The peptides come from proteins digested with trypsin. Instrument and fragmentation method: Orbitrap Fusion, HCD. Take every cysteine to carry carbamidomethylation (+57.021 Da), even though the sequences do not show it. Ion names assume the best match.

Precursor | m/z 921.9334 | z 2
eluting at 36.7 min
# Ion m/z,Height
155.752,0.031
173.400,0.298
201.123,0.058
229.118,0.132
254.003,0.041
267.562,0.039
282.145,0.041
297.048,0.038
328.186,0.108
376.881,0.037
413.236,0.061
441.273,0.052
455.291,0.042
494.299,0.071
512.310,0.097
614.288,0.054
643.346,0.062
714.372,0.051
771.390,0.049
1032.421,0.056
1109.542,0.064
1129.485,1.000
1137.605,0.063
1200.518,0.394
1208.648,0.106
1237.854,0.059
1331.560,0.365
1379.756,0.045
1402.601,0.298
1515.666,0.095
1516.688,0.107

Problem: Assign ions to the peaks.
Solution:
614.288	y4
1032.421	y8
1129.485	y9
1200.518	y10
1331.560	y11
1402.601	y12
1515.666	y13
229.118	b2
328.186	b3
441.273	b4
512.310	b5
643.346	b6
714.372	b7
494.299	b5-18
201.123	a2

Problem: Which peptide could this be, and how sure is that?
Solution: EVVLAMAPSSEDEYFR (prob. 0.99)

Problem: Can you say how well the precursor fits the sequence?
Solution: The mass error is +0.9 ppm, as the calculated m/z is 921.9326.

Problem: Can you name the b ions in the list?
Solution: b2, b3, b4, b5, b6 and b7.